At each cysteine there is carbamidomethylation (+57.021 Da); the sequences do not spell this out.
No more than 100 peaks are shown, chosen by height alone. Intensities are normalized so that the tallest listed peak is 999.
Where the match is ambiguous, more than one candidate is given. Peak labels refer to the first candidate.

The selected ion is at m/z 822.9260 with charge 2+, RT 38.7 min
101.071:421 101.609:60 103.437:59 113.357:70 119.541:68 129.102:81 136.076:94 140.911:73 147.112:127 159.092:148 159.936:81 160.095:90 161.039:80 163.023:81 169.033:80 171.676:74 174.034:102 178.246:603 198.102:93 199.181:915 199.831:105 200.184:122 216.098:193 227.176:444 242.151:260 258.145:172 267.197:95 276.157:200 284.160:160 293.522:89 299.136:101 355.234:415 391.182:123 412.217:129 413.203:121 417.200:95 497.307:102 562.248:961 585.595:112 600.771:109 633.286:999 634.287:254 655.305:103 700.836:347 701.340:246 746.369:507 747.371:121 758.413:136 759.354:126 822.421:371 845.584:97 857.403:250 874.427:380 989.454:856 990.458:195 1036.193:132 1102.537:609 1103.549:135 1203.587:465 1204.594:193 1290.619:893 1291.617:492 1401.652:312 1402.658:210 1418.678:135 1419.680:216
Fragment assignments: 147.112 is y1 +K; 276.157 is y2 +E; 391.182 is y3 +D; 562.248 is y5 +GN; 633.286 is y6 +A; 746.369 is y7 +L; 874.427 is y8 +Q; 989.454 is y9 +D; 1102.537 is y10 +L; 1203.587 is y11 +T; 1290.619 is y12 +S; 1418.678 is y13 +Q; 227.176 is b2 +LL; 355.234 is b3 +Q; 129.102 is y1-H2O; 258.145 is y2-H2O; 857.403 is y8-NH3; 1401.652 is y13-NH3; 700.836 is y13-H2O++; 199.181 is a2; 216.098 is internal QS; 242.151 is internal LQ; 417.200 is internal STLD; 101.071 is Imm-Q; 200.184 is a2 13C; 634.287 is y6 13C; 701.340 is y13-H2O++ 13C; 747.371 is y7 13C; 990.458 is y9 13C; 1103.549 is y10 13C; 1204.594 is y11 13C; 1291.617 is y12 13C; 1402.658 is y13-NH3 13C; 1419.680 is y13 13C
Proposed sequence: LLQSTLDQLAGNDEK
Probability: 0.99
Modified residues: none
Chemical formula: C69H117N19O27
Calculated monoisotopic mass: 1643.8366 Da
Precursor error: +0.5 ppm
Matched intensity: 76%
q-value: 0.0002
Precursor neutral mass: 1643.837 Da

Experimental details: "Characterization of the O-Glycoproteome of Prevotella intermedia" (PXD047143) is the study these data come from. Sample source (organism): Prevotella intermedia ATCC 25611 = DSM 20706. Sample conditions: strain: ATCC 25611. Proteolytic enzyme: trypsin. Tandem mass spectra were obtained on Orbitrap Fusion Lumos.